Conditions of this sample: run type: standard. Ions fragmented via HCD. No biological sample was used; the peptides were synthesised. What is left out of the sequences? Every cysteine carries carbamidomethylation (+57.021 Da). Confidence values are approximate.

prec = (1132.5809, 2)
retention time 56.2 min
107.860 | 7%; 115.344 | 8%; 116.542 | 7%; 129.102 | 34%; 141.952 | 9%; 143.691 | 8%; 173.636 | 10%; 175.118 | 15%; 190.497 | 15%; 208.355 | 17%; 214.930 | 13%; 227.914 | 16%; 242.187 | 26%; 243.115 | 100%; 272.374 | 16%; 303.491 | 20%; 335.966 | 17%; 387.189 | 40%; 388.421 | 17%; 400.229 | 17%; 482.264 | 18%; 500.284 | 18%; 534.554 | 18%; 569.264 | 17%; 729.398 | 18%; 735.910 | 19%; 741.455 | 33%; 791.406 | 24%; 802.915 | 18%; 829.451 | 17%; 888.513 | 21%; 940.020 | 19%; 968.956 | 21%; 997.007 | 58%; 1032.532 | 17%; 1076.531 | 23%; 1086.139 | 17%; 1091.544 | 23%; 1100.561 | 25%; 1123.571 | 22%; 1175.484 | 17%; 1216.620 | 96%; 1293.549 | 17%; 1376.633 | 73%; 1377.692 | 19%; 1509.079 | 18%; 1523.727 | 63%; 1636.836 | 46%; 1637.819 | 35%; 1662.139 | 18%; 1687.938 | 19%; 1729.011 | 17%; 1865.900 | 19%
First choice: GSLELKLFCPSGMMSLIGAPR
Conf.: 90%
Formula: C99H166N26O28S3 | Calculated monoisotopic mass: 2263.1527 Da | Precursor error: -2.4 ppm | Matched intensity: 36% | Neutral mass: 2263.147 Da | Order not fixed by the main ion series: G1-E4, L5-L7, P10-S11, G12-I17, G18-A19
Interpreted peaks:
  175.118 y(1)
  400.229 y(4)
  1032.532 y(10)
  1216.620 y(12)
  1376.633 y(13)
  1523.727 y(14)
  387.189 b(4)
  741.455 b(7)
  888.513 b(8)
  997.007 b(19)++
  482.264 b(5)-H2O
  1123.571 p-H2O++